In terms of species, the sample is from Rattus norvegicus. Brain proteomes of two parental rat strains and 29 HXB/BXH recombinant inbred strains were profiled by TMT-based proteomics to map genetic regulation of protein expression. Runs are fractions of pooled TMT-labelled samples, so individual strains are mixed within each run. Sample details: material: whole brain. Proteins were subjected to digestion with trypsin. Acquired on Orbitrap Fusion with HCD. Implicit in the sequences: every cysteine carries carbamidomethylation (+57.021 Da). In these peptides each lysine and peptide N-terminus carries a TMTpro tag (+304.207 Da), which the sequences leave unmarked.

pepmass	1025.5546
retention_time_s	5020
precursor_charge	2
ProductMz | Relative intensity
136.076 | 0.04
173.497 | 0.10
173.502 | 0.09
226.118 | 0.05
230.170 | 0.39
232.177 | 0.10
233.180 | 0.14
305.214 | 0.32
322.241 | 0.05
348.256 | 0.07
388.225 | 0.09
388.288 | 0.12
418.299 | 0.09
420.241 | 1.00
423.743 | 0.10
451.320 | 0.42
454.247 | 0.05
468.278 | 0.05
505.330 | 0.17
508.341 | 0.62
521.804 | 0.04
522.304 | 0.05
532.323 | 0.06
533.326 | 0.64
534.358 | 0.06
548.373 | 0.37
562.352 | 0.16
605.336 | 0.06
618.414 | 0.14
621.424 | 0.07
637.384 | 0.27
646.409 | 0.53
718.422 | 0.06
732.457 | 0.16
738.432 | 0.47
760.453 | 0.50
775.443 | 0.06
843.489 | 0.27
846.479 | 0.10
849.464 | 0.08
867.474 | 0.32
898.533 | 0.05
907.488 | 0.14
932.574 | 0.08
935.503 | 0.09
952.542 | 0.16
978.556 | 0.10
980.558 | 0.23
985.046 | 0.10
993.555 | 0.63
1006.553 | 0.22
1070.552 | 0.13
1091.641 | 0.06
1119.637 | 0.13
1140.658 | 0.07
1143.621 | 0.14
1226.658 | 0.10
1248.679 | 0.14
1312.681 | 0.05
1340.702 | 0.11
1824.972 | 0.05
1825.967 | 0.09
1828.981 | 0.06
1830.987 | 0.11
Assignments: y(1) +K 451.32, y(2) +G 508.34, y(3) +E 637.38, y(4) +T 738.43, y(5) +E 867.47, y(6) +I 980.56, y(7) +Y 1143.62, b(1) +D 420.24, b(2) +L 533.33, b(3) +L 646.41, b(4) +N 760.45, b(5) +M(ox) 907.49, b(6) +Y 1070.55, b(8) +IE 1312.68, y(5)-H2O 849.46, y(8)-CH4SO 1226.66, y(9)-CH4SO 1340.70, b(5)-CH4SO 843.49, b(6)-CH4SO 1006.55, b(7)-CH4SO 1119.64, b(8)-CH4SO 1248.68, a(2) 505.33, a(3) 618.41, a(4) 732.46, parent-CH4SO^2+ 993.56, Imm-Y 136.08, whole tag 305.21
Peptide call: DLLNM(ox)YIETEGK (99%)
PTMs: oxidation on M5; Calculated mass: 2049.0949 Da; Matched intensity: 69%; Cleavages seen: 11 of 11; Neutral mass: 2049.095 Da